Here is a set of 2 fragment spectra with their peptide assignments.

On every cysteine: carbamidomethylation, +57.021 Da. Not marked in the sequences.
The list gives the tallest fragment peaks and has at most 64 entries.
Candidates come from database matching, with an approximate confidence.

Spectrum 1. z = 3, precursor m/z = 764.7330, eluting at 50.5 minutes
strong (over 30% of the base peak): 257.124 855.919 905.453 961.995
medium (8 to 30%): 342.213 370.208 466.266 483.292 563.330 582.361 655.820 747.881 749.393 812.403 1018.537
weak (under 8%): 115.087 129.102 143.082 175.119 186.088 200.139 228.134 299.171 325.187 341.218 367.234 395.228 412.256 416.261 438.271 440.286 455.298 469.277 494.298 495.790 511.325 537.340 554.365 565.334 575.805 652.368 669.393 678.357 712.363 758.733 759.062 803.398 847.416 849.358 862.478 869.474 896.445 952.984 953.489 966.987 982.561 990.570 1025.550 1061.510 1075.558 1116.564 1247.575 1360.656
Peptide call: AANILVSEALCCKIADFGLAR
Estimated confidence: very high
Mods: only the fixed ones | Theoretical neutral mass: 2291.1766 Da
Explained peaks:
961.995  y17(2+)
905.453  y16(2+)
855.919  y15(2+)
257.124  b3
370.208  b4
342.213  y3-NH3
483.292  b5
1018.537  y18(2+)
655.820  y11(2+)
747.881  y13(2+)
812.403  y14(2+)
749.393  y7
563.330  y5
582.361  b6
466.266  b5-NH3
565.334  b6-NH3
1075.558  y19(2+)
712.363  y12(2+)
200.139  internal-NI-CO
455.298  a5
228.134  internal-NI
759.062  prec-NH3(3+)
143.082  b2
341.218  internal-NIL
678.357  y6
862.478  y8
115.087  a2
896.445  y16-H2O(2+)
953.489  y17-NH3(2+)
412.256  internal-ANIL
575.805  y10(2+)
869.474  b9
758.733  prec-H2O(3+)
669.393  b7
299.171  internal-ANI
416.261  y4
186.088  internal-AN
982.561  b10
952.984  y17-H2O(2+)
554.365  a6
652.368  b7-NH3
990.570  y9
495.790  y9(2+)
803.398  y14-H2O(2+)
440.286  internal-NILV
175.119  y1

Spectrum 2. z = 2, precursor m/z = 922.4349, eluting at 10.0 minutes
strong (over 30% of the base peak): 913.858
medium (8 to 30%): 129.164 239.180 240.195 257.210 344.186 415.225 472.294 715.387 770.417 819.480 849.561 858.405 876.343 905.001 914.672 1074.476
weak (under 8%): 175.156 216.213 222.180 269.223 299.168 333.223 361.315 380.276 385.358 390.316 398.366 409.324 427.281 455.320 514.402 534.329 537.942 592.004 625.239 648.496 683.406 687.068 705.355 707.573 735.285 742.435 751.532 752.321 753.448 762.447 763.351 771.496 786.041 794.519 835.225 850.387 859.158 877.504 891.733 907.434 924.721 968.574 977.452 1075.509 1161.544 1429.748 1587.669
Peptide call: KQSAGPNSPTGGGGGGGSGGTR
Estimated confidence: high
Mods: none | Theoretical neutral mass: 1842.8569 Da
Explained peaks:
1074.476  y14
858.405  y21(2+)
415.225  b4
344.186  b3
1161.544  y15
977.452  y13

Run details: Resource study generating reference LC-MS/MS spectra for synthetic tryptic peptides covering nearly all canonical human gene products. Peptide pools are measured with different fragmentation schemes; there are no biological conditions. Recorded for this sample: run type: standard. For these spectra the fragmentation method was HCD. The sample consists of synthetic peptides.